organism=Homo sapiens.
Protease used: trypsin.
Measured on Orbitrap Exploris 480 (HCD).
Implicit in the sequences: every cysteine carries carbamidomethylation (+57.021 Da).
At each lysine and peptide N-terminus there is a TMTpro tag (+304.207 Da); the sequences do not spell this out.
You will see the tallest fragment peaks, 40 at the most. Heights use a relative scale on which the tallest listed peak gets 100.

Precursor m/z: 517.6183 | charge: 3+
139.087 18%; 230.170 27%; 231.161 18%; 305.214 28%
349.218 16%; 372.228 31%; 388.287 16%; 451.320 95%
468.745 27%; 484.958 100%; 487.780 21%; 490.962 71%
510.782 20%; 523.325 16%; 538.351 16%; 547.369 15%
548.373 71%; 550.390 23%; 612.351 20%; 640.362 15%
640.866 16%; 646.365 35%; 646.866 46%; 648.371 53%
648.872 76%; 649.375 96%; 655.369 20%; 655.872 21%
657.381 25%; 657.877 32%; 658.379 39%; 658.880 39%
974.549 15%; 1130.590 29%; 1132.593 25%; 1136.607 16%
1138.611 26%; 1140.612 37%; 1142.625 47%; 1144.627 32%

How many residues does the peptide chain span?
The peptide is 7 residues long.

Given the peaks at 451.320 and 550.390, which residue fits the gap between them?
Measured gap 99.070 versus residue mass 99.068: a match to valine (V).

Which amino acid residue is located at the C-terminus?
The residue is lysine (K).

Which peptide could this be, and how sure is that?
1. RVNS(ph)CVK - near certain

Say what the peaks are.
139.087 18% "?"; 230.170 27% "?"; 231.161 18% "b1++"; 305.214 28% "tag ion"
349.218 16% "?"; 372.228 31% "b4-H3PO4++"; 388.287 16% "?"; 451.320 95% "y1"
468.745 27% "?"; 484.958 100% "precursor-H3PO4+++"; 487.780 21% "?"; 490.962 71% "?"
510.782 20% "?"; 523.325 16% "?"; 538.351 16% "?"; 547.369 15% "?"
548.373 71% "?"; 550.390 23% "y2"; 612.351 20% "?"; 640.362 15% "?"
640.866 16% "?"; 646.365 35% "?"; 646.866 46% "?"; 648.371 53% "?"
648.872 76% "?"; 649.375 96% "?"; 655.369 20% "?"; 655.872 21% "?"
657.381 25% "?"; 657.877 32% "?"; 658.379 39% "?"; 658.880 39% "?"
974.549 15% "?"; 1130.590 29% "?"; 1132.593 25% "?"; 1136.607 16% "?"
1138.611 26% "?"; 1140.612 37% "?"; 1142.625 47% "?"; 1144.627 32% "?"

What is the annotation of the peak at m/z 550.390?
The m/z 550.390 peak is y2, meaning the last 2 residues (VK), charge 1+.

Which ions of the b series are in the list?
b1.